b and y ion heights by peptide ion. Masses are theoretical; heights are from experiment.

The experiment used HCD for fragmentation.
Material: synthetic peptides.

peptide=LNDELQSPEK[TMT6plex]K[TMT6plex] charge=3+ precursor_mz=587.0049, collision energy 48
228.134 46 b2
343.161 46 b3
367.270 34 y2 2+
376.276 73 y1
431.792 14 y3 2+
472.204 8 b4
480.318 100 y4 2+
523.834 72 y5 2+
587.863 22 y6 2+
644.405 10 y7 2+
708.927 2 y8 2+
733.534 10 y2
766.440 3 y9 2+
862.576 5 y3
959.629 15 y4
1046.661 7 y5

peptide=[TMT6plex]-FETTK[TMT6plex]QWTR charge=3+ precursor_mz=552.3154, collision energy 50
175.119 100 y1
276.167 15 y2
377.239 44 b1
462.246 11 y3
506.281 58 b2
533.321 11 b5 2+
590.305 11 y4
597.350 4 b6 2+
607.329 26 b3
708.377 20 b4

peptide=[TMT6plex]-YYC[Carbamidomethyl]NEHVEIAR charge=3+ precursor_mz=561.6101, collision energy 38
175.119 52 y1
246.156 14 y2
359.240 36 y3
362.709 42 y6 2+
393.234 36 b1
427.230 2 y7 2+
484.251 2 y8 2+
488.283 90 y4
548.740 45 b6 2+
556.297 44 b2
564.267 3 y9 2+
587.351 100 y5
598.274 6 b7 2+
645.798 5 y10 2+
662.795 12 b8 2+
716.328 22 b3
719.337 2 b9 2+
724.410 30 y6
830.370 26 b4
853.453 5 y7
959.413 36 b5
967.496 4 y8
1127.526 3 y9
1290.590 1 y10

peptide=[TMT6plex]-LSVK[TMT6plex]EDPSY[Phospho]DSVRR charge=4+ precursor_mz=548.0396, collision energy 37
166.114 3 y2 2+
175.119 15 y1
215.648 3 y3 2+
259.164 33 y4 2+
316.677 5 y5 2+
343.254 4 b1
430.288 6 y3
438.192 2 y6 2+
443.810 9 b4 2+
508.331 9 b5 2+
517.320 4 y4
529.355 3 b3
530.235 66 y8 2+
565.845 100 b6 2+
587.748 1 y9 2+
614.371 1 b7 2+
616.301 3 y13 3+
632.347 1 y5
657.887 4 b8 2+
672.347 7 b13 3+
836.915 6 b10 2+
875.377 1 y6
962.409 2 y7
1059.462 3 y8

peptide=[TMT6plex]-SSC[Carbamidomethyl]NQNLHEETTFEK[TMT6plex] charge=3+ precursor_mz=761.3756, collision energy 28
376.276 31 y1
505.318 30 y2
564.265 13 b3
585.780 73 b8 2+
625.317 46 y8 2+
650.301 100 b9 2+
652.387 55 y3
681.859 16 y9 2+
714.822 72 b10 2+
753.434 38 y4
765.346 46 b11 2+
806.366 15 b5
815.870 20 b12 2+
854.482 55 y5
920.409 37 b6
983.525 61 y6
1033.493 51 b7
1112.567 62 y7
1249.626 25 y8

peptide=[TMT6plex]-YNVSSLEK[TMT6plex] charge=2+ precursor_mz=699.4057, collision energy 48
376.276 51 y1
393.234 75 b1
505.318 22 y2
507.276 100 b2
606.345 26 b3
618.402 10 y3
693.377 23 b4
705.434 10 y4
780.409 14 b5
792.466 15 y5
891.535 3 y6
893.493 3 b6
1005.578 3 y7
1022.536 3 b7

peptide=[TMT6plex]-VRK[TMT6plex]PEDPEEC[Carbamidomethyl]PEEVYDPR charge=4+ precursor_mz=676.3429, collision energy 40
175.119 21 y1
272.172 100 y2
329.239 1 b1
356.903 3 b5 3+
395.245 29 b6 3+
421.802 1 b3 2+
470.610 2 b8 3+
485.340 1 b2
513.624 2 b9 3+
534.850 4 b5 2+
566.968 2 b10 3+
592.364 47 b6 2+
649.330 1 y5
705.411 3 b8 2+
769.933 4 b9 2+
778.373 2 y6
849.948 1 b10 2+
1004.468 1 y8
1183.720 2 b6

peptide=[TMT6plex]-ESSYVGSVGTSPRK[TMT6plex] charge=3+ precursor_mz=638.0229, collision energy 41
315.218 15 y3 2+
358.734 8 y4 2+
359.213 47 b1
376.276 52 y1
409.258 2 y5 2+
437.769 8 y6 2+
446.245 21 b2
487.303 8 y7 2+
530.819 6 y8 2+
532.377 1 y2
533.277 56 b3
559.330 21 y9 2+
608.864 18 y10 2+
629.430 10 y3
690.396 11 y11 2+
696.340 100 b4
716.462 6 y4
733.912 13 y12 2+
768.896 10 b13 2+
777.428 35 y13 2+
795.409 34 b5
817.509 6 y5
852.430 39 b6
874.531 28 y6
939.462 41 b7
973.599 11 y7
1038.531 7 b8
1060.631 14 y8
1095.552 7 b9
1117.653 50 y9
1196.600 8 b10
1216.721 20 y10
1283.632 3 b11
1379.784 5 y11
1466.816 3 y12
1553.849 3 y13

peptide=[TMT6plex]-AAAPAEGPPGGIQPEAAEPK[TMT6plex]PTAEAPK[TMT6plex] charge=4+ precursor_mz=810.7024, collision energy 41
301.207 18 b1
372.244 37 b2
376.276 26 y1
443.282 100 b3
473.328 76 y2
540.334 8 b4
544.366 18 y3
611.371 37 b5
650.405 4 y8 2+
673.408 7 y4
698.932 40 y9 2+
712.409 13 y16 3+
740.414 36 b6
744.445 8 y5
763.453 5 y10 2+
797.435 81 b7
798.972 4 y11 2+
815.125 2 y20 3+
834.490 8 y12 2+
845.493 5 y6
894.488 2 b8
899.012 4 y13 2+
942.546 34 y7
947.538 18 y14 2+
1048.562 3 b10
1105.584 9 b11
1218.668 3 b12
1350.734 3 y23 2+
1396.856 5 y9

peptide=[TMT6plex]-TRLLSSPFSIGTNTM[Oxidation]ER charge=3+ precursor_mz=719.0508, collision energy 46
175.119 100 y1
244.163 46 b2 2+
300.705 9 b3 2+
304.162 29 y2
331.218 14 b1
357.247 12 b4 2+
400.763 13 b5 2+
444.279 39 b6 2+
487.319 16 b2
492.806 28 b7 2+
566.340 42 b8 2+
600.403 6 b3
609.856 42 b9 2+
666.398 4 b10 2+
694.909 11 b11 2+
713.487 6 b4
800.519 5 b5
824.357 5 y7
887.551 19 b6
1131.672 4 b8
1218.704 6 b9

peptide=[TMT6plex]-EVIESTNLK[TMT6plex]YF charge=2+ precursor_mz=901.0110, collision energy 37
359.213 100 b1
458.281 88 b2
571.365 50 b3
686.407 44 y3
700.408 56 b4
736.940 52 b9 2+
787.440 24 b5
799.492 16 y4
818.472 14 b10 2+
888.488 16 b6
913.534 16 y5
1002.531 38 b7
1014.582 14 y6
1101.614 28 y7
1115.615 28 b8
1230.657 22 y8
1343.741 20 y9
1442.809 12 y10

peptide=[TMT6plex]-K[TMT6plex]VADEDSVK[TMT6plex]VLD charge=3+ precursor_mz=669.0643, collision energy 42
134.045 2 y1
247.129 7 y2
294.218 32 b1 2+
343.752 22 b2 2+
379.270 15 b3 2+
436.784 100 b4 2+
501.305 13 b5 2+
558.819 97 b6 2+
587.428 22 b1
602.335 53 b7 2+
651.869 12 b8 2+
686.497 8 b2
703.455 20 y4
757.534 6 b3
802.524 6 y5
872.561 16 b4
889.556 11 y6
1001.603 3 b5
1004.583 4 y7
1116.630 18 b6
1133.625 5 y8
1203.662 10 b7
1248.652 3 y9
1302.731 6 b8
1418.758 2 y11

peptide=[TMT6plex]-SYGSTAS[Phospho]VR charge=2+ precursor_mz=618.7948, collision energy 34
175.119 100 y1
274.187 40 y2
317.202 15 b1
480.266 8 b2
537.287 7 b3
624.319 12 b4
725.367 15 b5
796.404 8 b6
1062.471 9 b8